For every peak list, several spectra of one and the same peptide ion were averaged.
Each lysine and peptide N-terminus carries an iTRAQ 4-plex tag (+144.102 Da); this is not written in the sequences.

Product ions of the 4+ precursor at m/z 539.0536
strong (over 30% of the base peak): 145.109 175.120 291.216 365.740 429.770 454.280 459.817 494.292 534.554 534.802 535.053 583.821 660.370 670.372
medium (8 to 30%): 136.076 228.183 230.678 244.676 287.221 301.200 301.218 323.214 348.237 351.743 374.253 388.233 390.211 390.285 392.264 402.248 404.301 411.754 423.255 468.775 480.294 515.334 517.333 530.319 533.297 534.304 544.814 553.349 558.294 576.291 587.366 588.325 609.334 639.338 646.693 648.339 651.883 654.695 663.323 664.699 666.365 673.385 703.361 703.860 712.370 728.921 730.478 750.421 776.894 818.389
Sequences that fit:
#1 AKIEQETENFKIDR, 0.99
Chemical formula: C86[13C]9H157N24[15N]3O29 | Calculated mass: 2152.1854 Da | Explained intensity: 47% | Residues the ladder does not order: F10-D13
Ions assigned: y1 = 175.120 | y5²⁺ = 411.754 | y6²⁺ = 468.775 | y7²⁺ = 533.297 | y8²⁺ = 583.821 | y9²⁺ = 648.339 | y10²⁺ = 712.370 | y11²⁺ = 776.894 | y13³⁺ = 646.693 | b2²⁺ = 244.676 | b3²⁺ = 301.218 | b4 = 730.478 | b4²⁺ = 365.740 | b5²⁺ = 429.770 | b6²⁺ = 494.292 | b7²⁺ = 544.814 | b8²⁺ = 609.334 | b9²⁺ = 666.365 | b13³⁺ = 660.370 | y9-H2O²⁺ = 639.338 | y10-H2O²⁺ = 703.361 | y10-NH3²⁺ = 703.860 | precursor-H2O⁴⁺ = 534.554 | precursor-NH3⁴⁺ = 534.802 | internal KIE = 515.334 | cleaved tag = 145.109 | precursor-NH3⁴⁺ isotope = 535.053

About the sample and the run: This sample is of Plasmodium falciparum origin. Peptides were fragmented with HCD.